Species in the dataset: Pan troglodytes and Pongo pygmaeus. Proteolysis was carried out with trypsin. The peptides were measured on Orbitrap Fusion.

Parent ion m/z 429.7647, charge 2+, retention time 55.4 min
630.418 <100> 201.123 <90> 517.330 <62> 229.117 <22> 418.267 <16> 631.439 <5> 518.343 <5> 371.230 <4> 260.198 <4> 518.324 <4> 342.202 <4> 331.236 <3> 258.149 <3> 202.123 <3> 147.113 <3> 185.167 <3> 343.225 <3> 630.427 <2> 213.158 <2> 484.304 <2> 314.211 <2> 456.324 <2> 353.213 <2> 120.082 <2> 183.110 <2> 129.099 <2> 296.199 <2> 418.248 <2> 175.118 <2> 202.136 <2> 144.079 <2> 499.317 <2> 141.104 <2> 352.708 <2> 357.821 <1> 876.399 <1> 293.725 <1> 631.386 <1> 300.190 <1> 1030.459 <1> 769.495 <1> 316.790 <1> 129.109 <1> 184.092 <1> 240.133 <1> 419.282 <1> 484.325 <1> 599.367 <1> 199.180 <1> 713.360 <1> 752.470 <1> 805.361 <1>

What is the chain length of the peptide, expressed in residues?
The peptide is 8 residues long.

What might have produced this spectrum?
* DLIVSALK: 99%

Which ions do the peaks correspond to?
147.113 [y1], 185.167 [internal IV-CO], 201.123 [a2], 213.158 [internal IV], 229.117 [b2], 260.198 [y2], 300.190 [internal IVS], 314.211 [a3], 331.236 [y3], 342.202 [b3], 371.230 [internal IVSA], 418.267 [y4], 499.317 [y5-H2O], 517.330 [y5], 630.418 [y6]

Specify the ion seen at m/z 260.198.
The peak at m/z 260.198 is assigned to y2, which represents the last 2 residues (LK), charge 1+.

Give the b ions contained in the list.
b2 and b3.

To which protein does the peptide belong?
AKAP4 isoform 1 (CK820_G0047716, A0A2J8JH75, Pan troglodytes), residues 543 to 550 (not unique: other genes encoding it, 1).